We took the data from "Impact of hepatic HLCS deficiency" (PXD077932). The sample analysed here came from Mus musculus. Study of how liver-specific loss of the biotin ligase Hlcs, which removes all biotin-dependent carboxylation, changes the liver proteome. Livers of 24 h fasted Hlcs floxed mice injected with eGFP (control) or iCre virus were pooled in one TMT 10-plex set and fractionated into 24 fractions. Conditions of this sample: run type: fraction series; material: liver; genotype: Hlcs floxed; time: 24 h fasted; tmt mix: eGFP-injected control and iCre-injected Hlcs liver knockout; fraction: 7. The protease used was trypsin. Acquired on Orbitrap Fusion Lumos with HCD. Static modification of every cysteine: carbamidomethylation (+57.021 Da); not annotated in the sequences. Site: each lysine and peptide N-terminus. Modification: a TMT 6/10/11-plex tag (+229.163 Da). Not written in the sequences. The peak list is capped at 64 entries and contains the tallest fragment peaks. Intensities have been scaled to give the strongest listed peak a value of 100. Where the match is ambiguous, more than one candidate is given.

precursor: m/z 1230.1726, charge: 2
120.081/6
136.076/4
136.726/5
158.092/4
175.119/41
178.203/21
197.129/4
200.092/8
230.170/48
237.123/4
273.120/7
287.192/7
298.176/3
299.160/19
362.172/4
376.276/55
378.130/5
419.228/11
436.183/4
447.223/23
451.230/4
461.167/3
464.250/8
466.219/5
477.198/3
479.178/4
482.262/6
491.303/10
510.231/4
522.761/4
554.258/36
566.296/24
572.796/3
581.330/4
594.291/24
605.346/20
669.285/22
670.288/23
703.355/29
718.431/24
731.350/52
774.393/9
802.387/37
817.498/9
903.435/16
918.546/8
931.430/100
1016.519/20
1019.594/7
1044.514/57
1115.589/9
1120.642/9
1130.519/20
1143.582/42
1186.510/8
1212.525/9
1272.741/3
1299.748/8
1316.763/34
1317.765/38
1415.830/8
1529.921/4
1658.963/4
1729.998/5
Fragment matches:
120.081: immonium F
197.129: int(VP)
230.170: intact tag
287.192: b1
298.176: int(PVT)
376.276: y1
419.228: a2
447.223: b2
451.230: int(HAEI)
491.303: y2
566.296: a3
594.291: b3
605.346: y3
703.355: a4
718.431: y4
731.350: b4
774.393: a5
802.387: b5
817.498: y5
903.435: a6
918.546: y6
931.430: b6
1016.519: a7
1019.594: y7
1044.514: b7
1115.589: a8
1120.642: y8
1143.582: b8
1299.748: y10-NH3
1316.763: y10
1317.765: y10+i
1415.830: y11
Proposed peptides:
* GCFHAEIVPVTTTVLNDK [99%]
Modifications: only the fixed ones | Formula: C104[13C]8H181N25[15N]2O32S | Calculated mass: 2458.3296 Da | Error: +0.4 ppm | Share of listed intensity explained: 71% | Cleavages seen: 16 of 17 | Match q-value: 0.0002 | Protein: 3-ketoacyl-CoA thiolase B, peroxisomal (Acaa1b, Q8VCH0) | Protein's organism: Mus musculus | Neutral mass: 2458.331 Da